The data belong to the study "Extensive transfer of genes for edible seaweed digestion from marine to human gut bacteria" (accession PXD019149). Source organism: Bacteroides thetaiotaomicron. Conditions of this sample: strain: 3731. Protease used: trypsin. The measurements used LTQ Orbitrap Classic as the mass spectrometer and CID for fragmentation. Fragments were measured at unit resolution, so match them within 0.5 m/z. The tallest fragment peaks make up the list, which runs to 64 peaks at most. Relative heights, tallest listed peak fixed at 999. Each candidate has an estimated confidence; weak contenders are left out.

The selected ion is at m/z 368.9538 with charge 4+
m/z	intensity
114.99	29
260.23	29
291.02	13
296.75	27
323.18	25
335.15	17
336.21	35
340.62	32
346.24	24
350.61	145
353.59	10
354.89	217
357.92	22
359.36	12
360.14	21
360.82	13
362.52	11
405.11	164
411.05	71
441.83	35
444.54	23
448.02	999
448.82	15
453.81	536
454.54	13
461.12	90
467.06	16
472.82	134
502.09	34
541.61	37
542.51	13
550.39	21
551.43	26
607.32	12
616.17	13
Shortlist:
1) GGQEVDKLKEELK	99%
Mods: none; Share of listed intensity explained: 28%; Cleavages seen: 7 of 12; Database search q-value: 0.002
Matched peaks: y2 260.23; y7++ 444.54; y8++ 502.09; y9++ 551.43; y11+++ 453.81; y12+++ 472.82; b2 114.99; b7++ 357.92